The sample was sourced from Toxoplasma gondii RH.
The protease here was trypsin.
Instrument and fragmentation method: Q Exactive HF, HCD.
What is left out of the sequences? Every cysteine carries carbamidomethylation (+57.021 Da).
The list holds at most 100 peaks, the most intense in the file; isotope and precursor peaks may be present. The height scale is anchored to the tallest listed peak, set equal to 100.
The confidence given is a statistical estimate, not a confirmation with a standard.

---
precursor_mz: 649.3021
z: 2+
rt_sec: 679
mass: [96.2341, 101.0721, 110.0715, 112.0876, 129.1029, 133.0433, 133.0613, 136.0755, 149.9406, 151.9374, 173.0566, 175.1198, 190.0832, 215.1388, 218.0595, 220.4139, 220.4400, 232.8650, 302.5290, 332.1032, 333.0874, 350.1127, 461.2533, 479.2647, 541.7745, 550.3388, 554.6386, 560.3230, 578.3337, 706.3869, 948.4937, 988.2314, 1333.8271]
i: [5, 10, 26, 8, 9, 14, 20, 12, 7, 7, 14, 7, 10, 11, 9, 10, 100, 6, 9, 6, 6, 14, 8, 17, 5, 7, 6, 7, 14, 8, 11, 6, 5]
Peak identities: 101.07 imm. Q; 110.07 imm. H; 133.04 imm. C(cam); 133.06 y1; 173.06 y2-NH3; 190.08 y2; 215.14 a2; 332.10 y3-H2O; 333.09 y3-NH3; 350.11 y3; 461.25 b4-H2O; 479.26 b4; 550.34 a5; 560.32 b5-H2O; 578.33 b5; 706.39 b6; 948.49 b9
Peptide call: EIVHVQGGQCGN
Confidence: 0.99
Mods: only the fixed ones | Explained intensity: 49% | Cleavages seen: 6 of 11 | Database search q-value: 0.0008 | Protein's organism: Toxoplasma gondii | Order not fixed by the main ion series: E1-H4, G7-Q9